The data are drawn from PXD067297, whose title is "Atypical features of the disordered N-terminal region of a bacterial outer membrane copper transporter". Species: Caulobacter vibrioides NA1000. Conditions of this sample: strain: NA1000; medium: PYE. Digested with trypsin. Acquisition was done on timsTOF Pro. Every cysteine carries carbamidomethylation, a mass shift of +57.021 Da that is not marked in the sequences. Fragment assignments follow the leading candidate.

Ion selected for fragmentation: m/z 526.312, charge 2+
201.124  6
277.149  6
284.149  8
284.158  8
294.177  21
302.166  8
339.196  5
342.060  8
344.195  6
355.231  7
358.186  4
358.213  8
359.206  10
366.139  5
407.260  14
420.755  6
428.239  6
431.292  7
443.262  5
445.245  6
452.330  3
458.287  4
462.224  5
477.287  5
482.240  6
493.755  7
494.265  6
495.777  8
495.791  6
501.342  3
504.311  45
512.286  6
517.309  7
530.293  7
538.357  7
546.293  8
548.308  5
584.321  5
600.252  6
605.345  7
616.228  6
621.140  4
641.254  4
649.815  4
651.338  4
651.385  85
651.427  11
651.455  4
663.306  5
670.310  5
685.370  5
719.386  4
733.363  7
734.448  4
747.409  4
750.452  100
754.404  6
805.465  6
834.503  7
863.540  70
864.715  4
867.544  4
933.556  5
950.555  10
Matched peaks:
m/z 294.177: y2+ +FK
m/z 407.260: y3+ +I
m/z 504.311: y4+ +P
m/z 651.385: y5+ +F
m/z 750.452: y6+ +V
m/z 863.540: y7+ +L
m/z 950.555: y8+ +S
m/z 302.166: b3+ +TSL
m/z 548.308: b5+ +VF
m/z 277.149: y2-NH3+
m/z 933.556: y8-NH3+
m/z 284.158: b3-H2O+
m/z 530.293: b5-H2O+
m/z 517.309: precursor-H2O++
m/z 344.195: internal-VFP
Likeliest peptide: TSLVFPIFK, 0.99
Molecular formula: C53H82N10O12
Monoisotopic mass: 1050.6114 Da
Order not fixed by the main ion series: F8-K9